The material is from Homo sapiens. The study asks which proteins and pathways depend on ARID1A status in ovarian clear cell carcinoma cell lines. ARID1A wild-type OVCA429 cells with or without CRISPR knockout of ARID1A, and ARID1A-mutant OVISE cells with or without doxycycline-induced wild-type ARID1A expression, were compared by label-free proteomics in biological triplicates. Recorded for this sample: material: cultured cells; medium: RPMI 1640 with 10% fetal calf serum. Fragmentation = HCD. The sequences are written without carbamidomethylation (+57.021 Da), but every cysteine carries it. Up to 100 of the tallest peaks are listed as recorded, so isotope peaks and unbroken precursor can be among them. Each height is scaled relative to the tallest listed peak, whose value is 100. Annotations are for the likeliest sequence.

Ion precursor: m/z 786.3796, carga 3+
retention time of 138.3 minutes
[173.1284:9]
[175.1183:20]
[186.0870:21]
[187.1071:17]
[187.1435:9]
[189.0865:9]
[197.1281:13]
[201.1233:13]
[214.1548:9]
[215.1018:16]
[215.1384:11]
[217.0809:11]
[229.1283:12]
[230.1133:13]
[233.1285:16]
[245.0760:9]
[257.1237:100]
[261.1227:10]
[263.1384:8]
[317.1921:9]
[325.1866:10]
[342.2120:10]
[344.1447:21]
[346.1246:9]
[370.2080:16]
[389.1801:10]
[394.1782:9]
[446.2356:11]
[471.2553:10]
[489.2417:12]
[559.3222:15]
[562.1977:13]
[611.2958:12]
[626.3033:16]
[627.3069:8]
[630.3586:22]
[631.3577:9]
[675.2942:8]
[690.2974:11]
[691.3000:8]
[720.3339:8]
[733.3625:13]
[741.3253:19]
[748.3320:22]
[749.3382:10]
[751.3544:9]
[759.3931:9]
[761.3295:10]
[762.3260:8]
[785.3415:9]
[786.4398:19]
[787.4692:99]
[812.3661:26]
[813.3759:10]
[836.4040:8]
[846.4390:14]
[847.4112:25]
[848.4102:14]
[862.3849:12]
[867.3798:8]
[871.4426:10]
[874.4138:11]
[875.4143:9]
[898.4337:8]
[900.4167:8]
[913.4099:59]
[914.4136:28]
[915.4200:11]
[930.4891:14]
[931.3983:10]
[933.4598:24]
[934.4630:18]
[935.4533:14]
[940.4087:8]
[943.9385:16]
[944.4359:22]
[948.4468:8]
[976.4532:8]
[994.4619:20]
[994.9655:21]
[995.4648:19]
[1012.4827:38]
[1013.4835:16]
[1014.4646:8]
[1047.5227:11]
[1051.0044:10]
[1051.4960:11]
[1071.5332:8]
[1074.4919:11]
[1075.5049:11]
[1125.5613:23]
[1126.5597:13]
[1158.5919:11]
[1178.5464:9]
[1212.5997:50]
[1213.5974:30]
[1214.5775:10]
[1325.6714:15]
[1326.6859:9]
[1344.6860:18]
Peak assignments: y4 = 489.2417 | y5 +H = 626.3033 | y6 +D = 741.3253 | y7 +A = 812.3661 | y8 +T = 913.4099 | y9 +V = 1012.4827 | y10 +L = 1125.5613 | y11 +S = 1212.5997 | y12 +L = 1325.6714 | y16++ = 900.4167 | y17++ +S = 943.9385 | y18++ +T = 994.4619 | y19++ +L = 1051.0044 | b3 +AGQ = 257.1237 | b4 +L = 370.2080 | b5 +T = 471.2553 | b9 = 931.3983 | a3 = 229.1283 | a4 = 342.2120 | int(SEE) = 346.1246 | y5 M+1 = 627.3069 | y7 M+1 = 813.3759 | y8 M+1 = 914.4136 | y8 M+2 = 915.4200 | y17++ M+1 = 944.4359 | y18++ M+1 = 994.9655 | y18++ M+2 = 995.4648 | y9 M+1 = 1013.4835 | y10 M+1 = 1126.5597 | y11 M+1 = 1213.5974 | y12 M+1 = 1326.6859
Peptide call: AGQLTSEEDTLSLVTADHSHVF
Estimated confidence: 99%
Modified residues: none | Chemical formula: C101H157N27O38 | Calculated monoisotopic mass: 2356.1183 Da | Share of listed intensity explained: 42% | Backbone bonds with an ion: 14 of 21 | Residues the ladder does not order: A1-Q3, E7-D9, S19-F22